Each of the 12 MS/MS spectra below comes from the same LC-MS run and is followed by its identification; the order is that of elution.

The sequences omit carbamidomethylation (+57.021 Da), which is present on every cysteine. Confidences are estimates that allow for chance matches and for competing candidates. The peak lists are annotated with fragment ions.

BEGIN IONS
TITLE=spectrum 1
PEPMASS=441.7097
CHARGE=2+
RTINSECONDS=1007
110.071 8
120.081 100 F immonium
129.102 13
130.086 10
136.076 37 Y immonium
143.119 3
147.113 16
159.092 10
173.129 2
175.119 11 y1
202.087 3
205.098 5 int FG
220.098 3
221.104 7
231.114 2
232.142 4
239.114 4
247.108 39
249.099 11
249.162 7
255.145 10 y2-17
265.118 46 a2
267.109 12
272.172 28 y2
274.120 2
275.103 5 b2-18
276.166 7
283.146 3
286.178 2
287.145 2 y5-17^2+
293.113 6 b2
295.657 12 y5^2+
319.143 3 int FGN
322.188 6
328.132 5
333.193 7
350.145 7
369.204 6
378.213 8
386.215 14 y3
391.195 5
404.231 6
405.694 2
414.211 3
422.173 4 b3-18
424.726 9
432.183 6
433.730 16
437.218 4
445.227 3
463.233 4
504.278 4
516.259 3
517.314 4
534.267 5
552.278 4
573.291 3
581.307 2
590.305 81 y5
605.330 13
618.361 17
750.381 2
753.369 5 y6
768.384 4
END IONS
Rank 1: EYFGNPR (prob. 0.95)
Modifications: none | Share of listed intensity explained: 53% | Protein: Integrin beta-5 (Itgb5, O70309) | Measured neutral mass: 881.405 Da

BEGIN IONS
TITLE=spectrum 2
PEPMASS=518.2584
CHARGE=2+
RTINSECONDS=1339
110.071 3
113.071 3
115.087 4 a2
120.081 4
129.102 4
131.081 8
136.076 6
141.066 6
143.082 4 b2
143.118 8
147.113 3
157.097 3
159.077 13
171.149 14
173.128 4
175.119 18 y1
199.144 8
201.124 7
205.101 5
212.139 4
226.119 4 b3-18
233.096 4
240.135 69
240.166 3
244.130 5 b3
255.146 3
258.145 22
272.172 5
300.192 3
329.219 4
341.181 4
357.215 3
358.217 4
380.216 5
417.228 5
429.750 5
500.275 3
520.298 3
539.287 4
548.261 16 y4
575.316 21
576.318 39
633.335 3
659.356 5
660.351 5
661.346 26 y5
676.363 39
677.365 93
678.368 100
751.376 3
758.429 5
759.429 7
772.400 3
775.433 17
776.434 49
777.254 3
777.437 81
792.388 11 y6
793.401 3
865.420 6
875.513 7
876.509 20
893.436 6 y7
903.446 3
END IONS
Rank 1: AATMLMQNR (prob. 0.90)
Modifications: none | Share of listed intensity explained: 11% | Protein: Ras and Rab interactor 1 (Rin1, Q921Q7) | Measured neutral mass: 1034.502 Da
Probably mixed in: GTVVTGTLER (2+), giving 159.077 (b2), 258.145 (b3), 357.215 (b4), 575.316 (y5), 676.363 (y6), 775.433 (y7)

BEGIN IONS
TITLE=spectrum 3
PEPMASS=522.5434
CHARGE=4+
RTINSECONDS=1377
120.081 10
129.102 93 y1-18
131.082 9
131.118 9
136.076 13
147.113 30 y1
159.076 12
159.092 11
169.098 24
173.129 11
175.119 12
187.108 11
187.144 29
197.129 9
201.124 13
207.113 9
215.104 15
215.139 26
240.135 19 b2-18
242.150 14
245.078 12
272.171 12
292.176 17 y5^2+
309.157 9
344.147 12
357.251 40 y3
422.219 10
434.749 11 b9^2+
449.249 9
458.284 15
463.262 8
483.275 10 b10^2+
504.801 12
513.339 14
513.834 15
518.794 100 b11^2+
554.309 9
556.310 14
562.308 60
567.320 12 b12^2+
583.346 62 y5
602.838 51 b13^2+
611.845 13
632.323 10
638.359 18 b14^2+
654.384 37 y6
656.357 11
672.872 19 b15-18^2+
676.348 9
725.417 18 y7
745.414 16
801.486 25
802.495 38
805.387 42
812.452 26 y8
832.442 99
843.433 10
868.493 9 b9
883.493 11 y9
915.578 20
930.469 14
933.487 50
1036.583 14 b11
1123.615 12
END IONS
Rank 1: KETAKPAAAPAPAASAAPEPLK (prob. 0.99)
Modifications: none | Share of listed intensity explained: 42% | Protein: Myosin, light polypeptide 4 (Myl4, D6RFU4) | Measured neutral mass: 2086.144 Da

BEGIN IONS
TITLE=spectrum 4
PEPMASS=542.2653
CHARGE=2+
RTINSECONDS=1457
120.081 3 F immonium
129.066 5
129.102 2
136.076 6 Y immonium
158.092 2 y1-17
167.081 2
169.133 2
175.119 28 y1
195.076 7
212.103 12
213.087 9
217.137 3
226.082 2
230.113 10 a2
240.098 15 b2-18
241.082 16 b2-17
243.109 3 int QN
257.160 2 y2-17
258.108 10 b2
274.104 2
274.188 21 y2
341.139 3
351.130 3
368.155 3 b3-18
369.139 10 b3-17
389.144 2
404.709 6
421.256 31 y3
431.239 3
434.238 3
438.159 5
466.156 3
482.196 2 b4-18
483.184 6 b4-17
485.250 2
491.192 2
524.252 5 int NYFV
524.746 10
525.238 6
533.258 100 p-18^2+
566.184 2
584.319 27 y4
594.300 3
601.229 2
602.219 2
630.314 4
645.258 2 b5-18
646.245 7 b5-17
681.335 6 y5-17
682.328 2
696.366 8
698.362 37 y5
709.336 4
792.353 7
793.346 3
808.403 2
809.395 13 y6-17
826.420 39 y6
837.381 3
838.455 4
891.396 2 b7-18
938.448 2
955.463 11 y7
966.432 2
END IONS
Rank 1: QEQNYFVR (prob. 0.99)
Modifications: none | Share of listed intensity explained: 75% | Protein: Perilipin-3 (Plin3, Q9DBG5) | Measured neutral mass: 1082.516 Da

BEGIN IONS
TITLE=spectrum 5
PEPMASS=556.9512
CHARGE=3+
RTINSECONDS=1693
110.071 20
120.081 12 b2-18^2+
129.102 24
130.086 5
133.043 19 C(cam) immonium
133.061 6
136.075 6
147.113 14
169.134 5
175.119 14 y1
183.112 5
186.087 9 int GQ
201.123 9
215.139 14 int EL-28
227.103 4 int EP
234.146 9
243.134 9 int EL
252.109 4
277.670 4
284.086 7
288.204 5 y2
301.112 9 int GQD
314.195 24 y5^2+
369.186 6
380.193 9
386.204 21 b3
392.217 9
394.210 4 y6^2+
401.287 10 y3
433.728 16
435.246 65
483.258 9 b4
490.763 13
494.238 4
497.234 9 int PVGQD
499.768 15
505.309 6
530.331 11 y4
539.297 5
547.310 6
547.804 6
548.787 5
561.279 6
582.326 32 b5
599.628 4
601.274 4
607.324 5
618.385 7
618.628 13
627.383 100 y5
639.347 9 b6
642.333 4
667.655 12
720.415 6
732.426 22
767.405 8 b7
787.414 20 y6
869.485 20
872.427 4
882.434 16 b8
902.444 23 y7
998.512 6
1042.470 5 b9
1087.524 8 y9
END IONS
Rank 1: KQEPVGQDCPELLR (prob. 0.99)
Modifications: only the fixed ones | Share of listed intensity explained: 50% | Protein: Mixed lineage kinase domain-like protein (Mlkl, Q9D2Y4) | Measured neutral mass: 1667.832 Da

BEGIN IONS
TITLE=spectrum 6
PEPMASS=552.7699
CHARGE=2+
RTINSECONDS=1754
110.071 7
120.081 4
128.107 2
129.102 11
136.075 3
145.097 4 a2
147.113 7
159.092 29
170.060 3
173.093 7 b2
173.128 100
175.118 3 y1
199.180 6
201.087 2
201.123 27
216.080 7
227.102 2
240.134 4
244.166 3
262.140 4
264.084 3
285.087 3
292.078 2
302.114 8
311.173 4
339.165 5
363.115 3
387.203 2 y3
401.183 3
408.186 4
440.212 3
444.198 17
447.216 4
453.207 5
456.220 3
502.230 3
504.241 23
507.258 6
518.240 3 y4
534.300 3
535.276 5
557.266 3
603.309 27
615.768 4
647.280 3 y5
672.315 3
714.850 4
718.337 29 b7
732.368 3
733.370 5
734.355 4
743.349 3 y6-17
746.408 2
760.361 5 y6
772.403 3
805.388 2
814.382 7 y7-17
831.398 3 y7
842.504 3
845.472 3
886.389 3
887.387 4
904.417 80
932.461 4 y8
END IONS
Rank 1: TATALEMPDR (prob. 0.90)
Modifications: none | Share of listed intensity explained: 13% | Protein: SH2B adapter protein 1 (Sh2b1, Q91ZM2) | Measured neutral mass: 1103.525 Da

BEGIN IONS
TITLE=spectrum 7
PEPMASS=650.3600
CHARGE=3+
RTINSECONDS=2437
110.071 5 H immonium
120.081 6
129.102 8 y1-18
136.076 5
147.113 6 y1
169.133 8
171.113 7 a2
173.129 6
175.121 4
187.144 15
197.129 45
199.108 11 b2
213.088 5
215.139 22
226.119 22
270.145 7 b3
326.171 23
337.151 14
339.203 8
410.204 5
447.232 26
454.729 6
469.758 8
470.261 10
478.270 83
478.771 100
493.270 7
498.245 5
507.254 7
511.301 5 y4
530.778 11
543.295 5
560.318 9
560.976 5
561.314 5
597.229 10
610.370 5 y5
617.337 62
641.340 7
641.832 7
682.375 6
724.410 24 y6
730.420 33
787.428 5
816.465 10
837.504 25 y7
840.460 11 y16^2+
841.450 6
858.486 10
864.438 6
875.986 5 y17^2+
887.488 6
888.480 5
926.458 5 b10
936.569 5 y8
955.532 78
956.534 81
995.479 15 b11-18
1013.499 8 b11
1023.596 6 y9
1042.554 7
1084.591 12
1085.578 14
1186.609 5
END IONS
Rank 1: TPAPVQSSSASVLNVNHIK (prob. 0.90)
Modifications: none | Share of listed intensity explained: 16% | Protein: Ankyrin repeat domain-containing protein 17 (Ankrd17, Q99NH0) | Measured neutral mass: 1948.058 Da
Probably mixed in: LTEPQLGLGSQR (2+), giving 175.121 (y1), 215.139 (b2), 447.232 (y4), 560.318 (y5), 617.337 (y6), 682.375 (b6), 730.420 (y7), 858.486 (y8), 955.532 (y9)

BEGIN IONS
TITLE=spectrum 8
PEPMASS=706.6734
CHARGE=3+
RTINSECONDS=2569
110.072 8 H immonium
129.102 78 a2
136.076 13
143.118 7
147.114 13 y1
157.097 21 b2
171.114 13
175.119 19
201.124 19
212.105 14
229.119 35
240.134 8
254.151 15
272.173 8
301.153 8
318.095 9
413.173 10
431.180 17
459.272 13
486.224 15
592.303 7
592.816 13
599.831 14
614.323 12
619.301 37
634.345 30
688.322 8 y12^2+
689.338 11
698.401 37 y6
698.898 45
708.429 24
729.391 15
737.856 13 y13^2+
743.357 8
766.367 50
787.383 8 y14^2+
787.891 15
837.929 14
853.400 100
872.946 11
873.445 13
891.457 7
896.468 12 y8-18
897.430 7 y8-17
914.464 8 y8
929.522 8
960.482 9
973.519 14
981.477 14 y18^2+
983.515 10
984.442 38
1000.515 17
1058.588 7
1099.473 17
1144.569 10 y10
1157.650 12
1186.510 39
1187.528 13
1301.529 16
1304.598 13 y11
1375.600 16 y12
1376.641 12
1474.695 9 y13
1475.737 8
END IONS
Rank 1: GVSDSVVVACTESETAHELK (prob. 0.90)
Modifications: only the fixed ones | Share of listed intensity explained: 24% | Protein: Beta-gamma crystallin domain containing 3 (Crybg3, A0A338P6N4) | Measured neutral mass: 2116.998 Da

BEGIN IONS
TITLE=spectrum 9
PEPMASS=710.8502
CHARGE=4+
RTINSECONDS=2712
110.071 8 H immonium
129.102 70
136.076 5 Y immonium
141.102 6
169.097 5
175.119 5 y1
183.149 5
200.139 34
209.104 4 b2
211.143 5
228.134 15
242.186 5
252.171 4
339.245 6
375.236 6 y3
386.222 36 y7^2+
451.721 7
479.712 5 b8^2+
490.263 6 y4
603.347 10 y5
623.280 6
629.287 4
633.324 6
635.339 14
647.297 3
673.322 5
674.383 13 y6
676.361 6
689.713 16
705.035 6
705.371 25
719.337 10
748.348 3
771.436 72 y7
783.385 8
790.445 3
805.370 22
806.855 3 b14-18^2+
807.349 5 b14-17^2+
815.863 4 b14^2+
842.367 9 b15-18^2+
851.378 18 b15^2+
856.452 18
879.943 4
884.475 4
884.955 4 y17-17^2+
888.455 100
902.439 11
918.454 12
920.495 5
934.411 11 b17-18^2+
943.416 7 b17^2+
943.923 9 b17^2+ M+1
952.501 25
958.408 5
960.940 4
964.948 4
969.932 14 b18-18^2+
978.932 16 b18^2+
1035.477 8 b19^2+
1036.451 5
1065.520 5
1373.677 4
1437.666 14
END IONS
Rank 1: HAYHTYGQPYSHSTAPSALPALDSIR (prob. 0.90)
Modifications: none | Share of listed intensity explained: 35% | Protein: WD repeat-containing protein 81 (Wdr81, Q5ND34) | Measured neutral mass: 2839.372 Da
Probably mixed in: NLKPIKPM(ox)QFLGDEETVR (3+), giving 228.134 (b2), 633.324 (y5), 748.348 (y6), 805.370 (y7), 918.454 (y8), 1065.520 (y9), 1437.666 (y12)

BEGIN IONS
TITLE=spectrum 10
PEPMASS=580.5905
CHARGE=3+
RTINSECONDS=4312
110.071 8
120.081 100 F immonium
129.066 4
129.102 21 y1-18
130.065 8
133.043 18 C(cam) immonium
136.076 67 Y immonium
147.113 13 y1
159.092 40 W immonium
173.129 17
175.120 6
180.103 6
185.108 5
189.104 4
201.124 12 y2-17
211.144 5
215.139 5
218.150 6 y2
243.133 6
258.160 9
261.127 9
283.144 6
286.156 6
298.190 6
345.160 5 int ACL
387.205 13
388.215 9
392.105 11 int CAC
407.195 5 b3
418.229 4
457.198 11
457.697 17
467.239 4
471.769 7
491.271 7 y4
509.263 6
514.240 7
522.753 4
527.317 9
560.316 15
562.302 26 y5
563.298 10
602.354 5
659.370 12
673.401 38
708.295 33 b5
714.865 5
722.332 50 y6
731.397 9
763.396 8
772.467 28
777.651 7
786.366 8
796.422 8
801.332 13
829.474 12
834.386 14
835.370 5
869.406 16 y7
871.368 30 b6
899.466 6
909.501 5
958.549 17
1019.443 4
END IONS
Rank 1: KDYWDYFCACLAK (prob. 0.99)
Modifications: only the fixed ones | Share of listed intensity explained: 52% | Protein: FYVE and coiled-coil domain-containing protein 1 (Fyco1, Q8VDC1) | Measured neutral mass: 1738.750 Da
Probably mixed in: AKDIVPGDIVEIAVGDK (3+), giving 418.229 (y4), 527.317 (b5), 602.354 (y6), 731.397 (y7), 796.422 (b8), 909.501 (b9)

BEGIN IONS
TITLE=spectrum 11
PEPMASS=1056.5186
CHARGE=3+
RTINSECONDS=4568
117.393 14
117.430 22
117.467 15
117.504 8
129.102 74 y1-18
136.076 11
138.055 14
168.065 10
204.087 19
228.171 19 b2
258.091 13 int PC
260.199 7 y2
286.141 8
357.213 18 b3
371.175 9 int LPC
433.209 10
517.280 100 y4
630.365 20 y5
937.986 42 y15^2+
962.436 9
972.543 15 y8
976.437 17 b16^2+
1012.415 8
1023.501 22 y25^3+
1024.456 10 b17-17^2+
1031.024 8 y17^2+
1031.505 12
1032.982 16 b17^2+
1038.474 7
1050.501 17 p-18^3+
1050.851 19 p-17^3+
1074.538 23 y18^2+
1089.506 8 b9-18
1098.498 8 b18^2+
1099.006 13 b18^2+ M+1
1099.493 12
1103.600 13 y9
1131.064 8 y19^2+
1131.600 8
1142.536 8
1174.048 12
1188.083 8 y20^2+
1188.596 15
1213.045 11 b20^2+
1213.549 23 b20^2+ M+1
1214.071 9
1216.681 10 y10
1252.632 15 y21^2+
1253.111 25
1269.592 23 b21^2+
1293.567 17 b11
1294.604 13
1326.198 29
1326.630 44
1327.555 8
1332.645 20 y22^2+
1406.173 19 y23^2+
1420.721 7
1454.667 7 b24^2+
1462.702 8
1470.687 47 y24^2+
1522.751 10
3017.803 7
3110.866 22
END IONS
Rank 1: VKEFCENLSADCRENVIMTQILPCIK (prob. 0.99)
Modifications: only the fixed ones | Share of listed intensity explained: 63% | Protein: Serine/threonine-protein phosphatase 2A 65 kDa regulatory subunit A alpha isoform (Ppp2r1a, Q76MZ3) | Measured neutral mass: 3166.534 Da

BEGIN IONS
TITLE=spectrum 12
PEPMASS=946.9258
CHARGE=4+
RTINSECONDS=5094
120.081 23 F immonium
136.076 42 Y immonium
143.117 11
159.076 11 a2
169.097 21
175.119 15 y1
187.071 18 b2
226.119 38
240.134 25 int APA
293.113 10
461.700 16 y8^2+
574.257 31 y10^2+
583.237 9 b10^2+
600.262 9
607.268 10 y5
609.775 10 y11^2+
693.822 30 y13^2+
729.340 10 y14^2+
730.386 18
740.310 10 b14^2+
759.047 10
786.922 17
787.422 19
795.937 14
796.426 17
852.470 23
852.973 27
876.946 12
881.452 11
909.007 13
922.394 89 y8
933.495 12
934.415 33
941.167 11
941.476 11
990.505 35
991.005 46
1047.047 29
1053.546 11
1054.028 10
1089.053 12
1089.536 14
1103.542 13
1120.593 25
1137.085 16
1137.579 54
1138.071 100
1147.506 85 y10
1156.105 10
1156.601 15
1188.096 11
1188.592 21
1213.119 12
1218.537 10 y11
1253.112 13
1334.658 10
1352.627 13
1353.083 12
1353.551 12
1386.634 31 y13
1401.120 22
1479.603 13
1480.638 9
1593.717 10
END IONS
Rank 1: DASSYLMMEHVSGALSDLSFGEAPAAPQPSMSSEER (prob. 0.90)
Modifications: none | Share of listed intensity explained: 35% | Protein: Glycogenin-1 (Gyg1, Q9R062) | Measured neutral mass: 3783.674 Da

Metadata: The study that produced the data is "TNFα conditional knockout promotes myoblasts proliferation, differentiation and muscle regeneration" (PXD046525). The sample derives from Mus musculus. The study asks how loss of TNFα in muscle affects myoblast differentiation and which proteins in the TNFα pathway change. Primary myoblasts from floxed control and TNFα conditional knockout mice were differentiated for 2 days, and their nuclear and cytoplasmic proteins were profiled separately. Experimental condition: material: primary myoblasts; genotype: floxed control (Tnf flox); time: 2 days differentiation; extract: cytoplasmic protein fraction. Peptides were produced with trypsin as the protease. Instrument: Orbitrap Exploris 480 (fragmentation by HCD).